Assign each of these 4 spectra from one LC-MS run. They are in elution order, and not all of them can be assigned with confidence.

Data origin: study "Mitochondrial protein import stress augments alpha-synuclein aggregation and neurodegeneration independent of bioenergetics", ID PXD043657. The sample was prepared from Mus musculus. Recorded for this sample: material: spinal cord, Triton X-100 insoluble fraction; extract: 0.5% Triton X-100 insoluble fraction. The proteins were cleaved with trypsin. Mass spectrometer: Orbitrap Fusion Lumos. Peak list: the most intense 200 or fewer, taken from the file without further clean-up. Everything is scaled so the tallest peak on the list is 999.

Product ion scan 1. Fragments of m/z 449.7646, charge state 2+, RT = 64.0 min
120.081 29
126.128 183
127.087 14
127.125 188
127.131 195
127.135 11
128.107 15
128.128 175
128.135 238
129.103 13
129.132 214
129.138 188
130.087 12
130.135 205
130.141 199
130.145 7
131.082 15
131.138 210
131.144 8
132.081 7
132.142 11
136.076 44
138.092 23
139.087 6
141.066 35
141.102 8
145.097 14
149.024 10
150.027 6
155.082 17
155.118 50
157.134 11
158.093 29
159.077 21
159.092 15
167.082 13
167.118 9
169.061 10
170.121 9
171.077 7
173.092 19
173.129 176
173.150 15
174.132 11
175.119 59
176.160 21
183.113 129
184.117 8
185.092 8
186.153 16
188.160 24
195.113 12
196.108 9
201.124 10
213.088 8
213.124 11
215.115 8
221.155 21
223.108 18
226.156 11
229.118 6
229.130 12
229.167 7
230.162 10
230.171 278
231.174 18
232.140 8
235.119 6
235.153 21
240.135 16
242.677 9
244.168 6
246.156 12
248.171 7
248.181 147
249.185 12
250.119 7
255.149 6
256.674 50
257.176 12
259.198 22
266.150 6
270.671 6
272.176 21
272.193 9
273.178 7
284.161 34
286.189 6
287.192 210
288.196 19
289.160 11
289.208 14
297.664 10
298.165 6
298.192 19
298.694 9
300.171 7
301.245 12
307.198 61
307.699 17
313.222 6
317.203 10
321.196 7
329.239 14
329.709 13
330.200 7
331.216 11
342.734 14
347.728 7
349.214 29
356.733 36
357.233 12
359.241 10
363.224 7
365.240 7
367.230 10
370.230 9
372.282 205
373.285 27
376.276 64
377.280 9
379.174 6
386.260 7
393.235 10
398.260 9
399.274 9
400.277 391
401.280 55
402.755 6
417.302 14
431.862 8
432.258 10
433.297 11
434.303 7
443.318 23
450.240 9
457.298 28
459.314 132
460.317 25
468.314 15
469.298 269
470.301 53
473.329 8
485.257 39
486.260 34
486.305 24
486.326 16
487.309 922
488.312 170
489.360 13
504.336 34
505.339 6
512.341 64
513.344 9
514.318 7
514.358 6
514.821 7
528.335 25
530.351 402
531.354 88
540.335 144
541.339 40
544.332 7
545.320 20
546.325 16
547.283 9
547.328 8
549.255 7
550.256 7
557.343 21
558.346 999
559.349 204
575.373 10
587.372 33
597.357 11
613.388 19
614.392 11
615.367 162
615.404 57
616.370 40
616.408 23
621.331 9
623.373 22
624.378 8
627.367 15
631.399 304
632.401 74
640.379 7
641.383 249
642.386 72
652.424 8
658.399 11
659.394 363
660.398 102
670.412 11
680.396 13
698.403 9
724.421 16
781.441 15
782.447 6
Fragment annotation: no ion series assigned
Sequence: no confident match

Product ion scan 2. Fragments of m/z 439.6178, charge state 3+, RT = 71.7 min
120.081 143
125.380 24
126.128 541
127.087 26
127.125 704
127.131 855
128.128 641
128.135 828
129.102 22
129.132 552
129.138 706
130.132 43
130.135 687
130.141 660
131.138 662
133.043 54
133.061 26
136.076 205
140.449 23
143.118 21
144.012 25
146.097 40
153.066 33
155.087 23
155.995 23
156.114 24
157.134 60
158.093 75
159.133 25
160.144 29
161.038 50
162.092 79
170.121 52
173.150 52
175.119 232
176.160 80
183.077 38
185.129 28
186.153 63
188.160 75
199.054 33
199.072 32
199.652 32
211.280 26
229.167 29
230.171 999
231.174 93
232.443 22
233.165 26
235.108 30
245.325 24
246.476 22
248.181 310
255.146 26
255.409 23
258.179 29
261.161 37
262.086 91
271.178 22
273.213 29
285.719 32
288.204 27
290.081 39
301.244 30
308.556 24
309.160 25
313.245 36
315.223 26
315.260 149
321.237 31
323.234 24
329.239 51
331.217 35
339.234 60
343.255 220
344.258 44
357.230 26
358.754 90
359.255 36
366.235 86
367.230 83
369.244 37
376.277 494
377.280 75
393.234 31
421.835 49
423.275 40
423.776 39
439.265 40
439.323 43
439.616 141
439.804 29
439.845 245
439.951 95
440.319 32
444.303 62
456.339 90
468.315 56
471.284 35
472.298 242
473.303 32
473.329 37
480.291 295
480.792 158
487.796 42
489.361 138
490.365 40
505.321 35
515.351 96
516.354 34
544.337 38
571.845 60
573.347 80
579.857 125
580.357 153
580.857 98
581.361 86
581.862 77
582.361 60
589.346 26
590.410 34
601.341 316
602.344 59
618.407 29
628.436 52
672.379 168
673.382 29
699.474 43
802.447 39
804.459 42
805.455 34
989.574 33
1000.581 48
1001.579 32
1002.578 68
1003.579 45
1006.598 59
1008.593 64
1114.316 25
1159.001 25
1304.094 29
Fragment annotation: 376.277 y1 +K[+229.1629] | 323.234 y3^2 +LR | 358.754 y4^2 +A | 423.275 y5^2 +E | 487.796 y6^2 +E | 343.255 b1 +[+229.1629]-L | 472.298 b2 +E | 601.341 b3 +E | 672.379 b4 +A | 471.284 b6^2 +LR | 515.351 y2-NH3 | 258.179 y2-NH3^2 | 628.436 y3-NH3 | 699.474 y4-NH3 | 315.260 a1 | 444.303 a2 | 573.347 a3 | 439.616 parent^3 | 230.171 cleaved tag | 126.128 reporter ion | 127.125 reporter ion | 127.131 reporter ion | 128.128 reporter ion | 128.135 reporter ion | 129.132 reporter ion | 129.138 reporter ion | 130.132 reporter ion | 130.135 reporter ion | 130.141 reporter ion | 131.138 reporter ion | 231.174 cleaved tag isotope | 344.258 b1 isotope | 359.255 y4^2 isotope | 377.280 y1 isotope | 423.776 y5^2 isotope | 439.951 parent^3 isotope | 473.303 b2 isotope | 516.354 y2-NH3 isotope | 602.344 b3 isotope | 673.382 b4 isotope
Sequence: [+229.1629]-LEEALRK[+229.1629] [moderate, 70%]

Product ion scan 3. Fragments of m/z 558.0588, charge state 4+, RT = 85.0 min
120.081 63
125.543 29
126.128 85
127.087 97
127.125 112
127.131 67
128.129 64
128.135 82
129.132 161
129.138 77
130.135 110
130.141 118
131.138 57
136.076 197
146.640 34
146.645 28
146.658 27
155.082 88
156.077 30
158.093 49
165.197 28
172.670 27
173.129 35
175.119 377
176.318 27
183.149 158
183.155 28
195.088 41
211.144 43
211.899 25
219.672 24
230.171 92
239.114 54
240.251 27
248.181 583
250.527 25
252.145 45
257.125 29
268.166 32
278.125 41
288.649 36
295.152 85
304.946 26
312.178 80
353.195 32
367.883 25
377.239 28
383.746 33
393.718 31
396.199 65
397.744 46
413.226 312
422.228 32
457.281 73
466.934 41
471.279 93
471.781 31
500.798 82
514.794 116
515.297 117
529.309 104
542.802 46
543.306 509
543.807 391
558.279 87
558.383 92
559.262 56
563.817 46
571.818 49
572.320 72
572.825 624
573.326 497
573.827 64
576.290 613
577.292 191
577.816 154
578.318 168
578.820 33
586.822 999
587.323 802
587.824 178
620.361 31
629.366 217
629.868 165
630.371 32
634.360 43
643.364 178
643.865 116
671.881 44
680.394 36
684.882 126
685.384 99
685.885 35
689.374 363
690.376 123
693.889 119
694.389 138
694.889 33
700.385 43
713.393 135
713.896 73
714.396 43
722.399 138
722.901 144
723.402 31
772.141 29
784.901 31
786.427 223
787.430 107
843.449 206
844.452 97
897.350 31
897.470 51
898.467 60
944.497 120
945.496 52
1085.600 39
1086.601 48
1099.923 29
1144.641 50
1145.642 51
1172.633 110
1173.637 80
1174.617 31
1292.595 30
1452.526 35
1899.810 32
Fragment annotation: no ion series assigned
Sequence: unassigned

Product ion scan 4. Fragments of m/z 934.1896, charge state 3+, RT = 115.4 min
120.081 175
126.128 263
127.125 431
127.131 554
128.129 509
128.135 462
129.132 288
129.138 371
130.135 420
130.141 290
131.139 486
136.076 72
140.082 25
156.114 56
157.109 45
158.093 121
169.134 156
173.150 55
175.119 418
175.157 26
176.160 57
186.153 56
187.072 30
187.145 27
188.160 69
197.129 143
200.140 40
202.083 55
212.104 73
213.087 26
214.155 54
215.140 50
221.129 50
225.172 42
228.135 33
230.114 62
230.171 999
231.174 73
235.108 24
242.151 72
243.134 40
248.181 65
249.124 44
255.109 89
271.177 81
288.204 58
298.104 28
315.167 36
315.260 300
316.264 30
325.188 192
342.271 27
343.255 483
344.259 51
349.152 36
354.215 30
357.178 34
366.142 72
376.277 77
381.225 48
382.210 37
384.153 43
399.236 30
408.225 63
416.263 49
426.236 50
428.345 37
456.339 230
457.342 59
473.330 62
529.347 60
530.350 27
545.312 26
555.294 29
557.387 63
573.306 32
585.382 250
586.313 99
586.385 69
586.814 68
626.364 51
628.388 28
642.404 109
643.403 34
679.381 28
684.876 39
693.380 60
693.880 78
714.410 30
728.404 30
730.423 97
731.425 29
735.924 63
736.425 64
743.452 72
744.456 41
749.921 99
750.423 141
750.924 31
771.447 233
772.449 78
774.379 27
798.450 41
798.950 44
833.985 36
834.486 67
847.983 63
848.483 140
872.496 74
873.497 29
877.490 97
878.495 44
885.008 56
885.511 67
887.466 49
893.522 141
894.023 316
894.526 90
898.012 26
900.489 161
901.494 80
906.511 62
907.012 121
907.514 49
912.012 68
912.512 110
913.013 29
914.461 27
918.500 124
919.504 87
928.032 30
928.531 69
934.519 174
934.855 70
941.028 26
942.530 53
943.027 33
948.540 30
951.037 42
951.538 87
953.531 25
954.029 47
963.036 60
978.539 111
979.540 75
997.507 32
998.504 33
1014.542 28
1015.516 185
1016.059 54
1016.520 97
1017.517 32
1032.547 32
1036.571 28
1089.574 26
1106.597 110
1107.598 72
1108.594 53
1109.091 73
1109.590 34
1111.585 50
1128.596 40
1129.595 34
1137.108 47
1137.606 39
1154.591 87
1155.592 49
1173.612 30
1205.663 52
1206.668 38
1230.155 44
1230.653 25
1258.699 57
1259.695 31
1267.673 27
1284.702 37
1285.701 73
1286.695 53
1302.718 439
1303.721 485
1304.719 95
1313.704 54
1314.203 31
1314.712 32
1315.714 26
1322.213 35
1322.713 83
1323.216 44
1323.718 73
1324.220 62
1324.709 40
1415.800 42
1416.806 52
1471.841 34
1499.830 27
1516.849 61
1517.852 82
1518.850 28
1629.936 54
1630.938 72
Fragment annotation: no ion series assigned
Sequence: none found
Several fragments fit a peptide of similar m/z: [+229.1629]-LLEGEENRITIPVQTFSNLQIR (3+, m/z 933.86): 175.119 y1 | 288.204 y2 | 416.263 y3 | 456.339 b2 | 529.347 y4 | 585.382 b3 | 642.404 b4 | 730.423 y6 | 771.447 b5 | 877.490 y7 | 900.489 b6 | 978.539 y8 | 1106.597 y9 | 1205.663 y10 | 1302.718 y11 | 1415.800 y12 | 1516.849 y13 | 1629.936 y14